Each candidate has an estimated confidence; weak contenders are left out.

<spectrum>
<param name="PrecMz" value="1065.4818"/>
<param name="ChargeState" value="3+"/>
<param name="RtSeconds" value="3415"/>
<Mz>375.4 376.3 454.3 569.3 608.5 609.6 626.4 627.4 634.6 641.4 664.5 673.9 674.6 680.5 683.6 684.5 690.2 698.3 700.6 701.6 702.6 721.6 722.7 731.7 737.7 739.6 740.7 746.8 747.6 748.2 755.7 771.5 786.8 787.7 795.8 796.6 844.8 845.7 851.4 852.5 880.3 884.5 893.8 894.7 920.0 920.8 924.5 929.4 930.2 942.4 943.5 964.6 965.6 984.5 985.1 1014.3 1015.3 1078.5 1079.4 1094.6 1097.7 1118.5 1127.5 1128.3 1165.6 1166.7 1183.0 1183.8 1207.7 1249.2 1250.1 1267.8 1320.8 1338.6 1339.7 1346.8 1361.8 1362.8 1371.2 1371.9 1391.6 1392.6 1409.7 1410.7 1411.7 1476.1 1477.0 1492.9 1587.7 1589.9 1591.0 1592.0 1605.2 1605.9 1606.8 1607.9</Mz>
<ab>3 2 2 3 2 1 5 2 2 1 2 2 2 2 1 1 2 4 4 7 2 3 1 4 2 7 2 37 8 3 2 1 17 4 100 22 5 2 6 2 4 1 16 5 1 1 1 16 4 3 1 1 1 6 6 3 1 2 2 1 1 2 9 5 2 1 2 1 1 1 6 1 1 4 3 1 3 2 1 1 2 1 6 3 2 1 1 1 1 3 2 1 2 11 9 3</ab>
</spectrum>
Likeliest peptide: EDPIY(ph)DEPEGLAPVPPQGLY(ph)DLPREPK
P(correct): 99%
Elemental formula: C138H210N32O51P2 | Intensity explained: 59% | Backbone bonds with an ion: 9 of 26 | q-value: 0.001 | Organism: Homo sapiens | Precursor neutral mass: 3193.424 Da | Order not fixed by the main ion series: E1-Y5, D6-E7, P8-E9, G10-L11, P13-V14, P16-D21, P23-K27
Interpreted peaks: y5 = 626.4 | y6 = 739.6 | y12++ = 746.8 | y13 = 1589.9 | y13++ = 795.8 | y15++ = 893.8 | y16++ = 929.4 | y18++ = 1014.3 | y20++ = 1127.5 | b5 = 698.3 | b7 = 942.4 | b11 = 1338.6 | b12 = 1409.7 | b14 = 1605.9 | y6-H2O = 721.6 | y13-H2O++ = 786.8 | y23-H2O++ = 1361.8 | y5 iso1 = 627.4 | y6-H2O iso1 = 722.7 | y6 iso1 = 740.7 | b7 iso1 = 943.5 | b11 iso1 = 1339.7 | b12 iso1 = 1410.7 | y13 iso1 = 1591.0 | b14 iso1 = 1606.8

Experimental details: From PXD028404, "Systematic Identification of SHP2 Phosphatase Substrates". organism=Homo sapiens. Sample details: strain: HEK293 SHP2 knockout; material: cells; genotype: SHP2 C459S/D425A substrate-trapping mutant; treatment: EGF. The peptides come from proteins digested with trypsin. Mass spectrometer LTQ Orbitrap Velos, fragmentation CID. Fragments were measured at unit resolution, so match them within 0.5 m/z.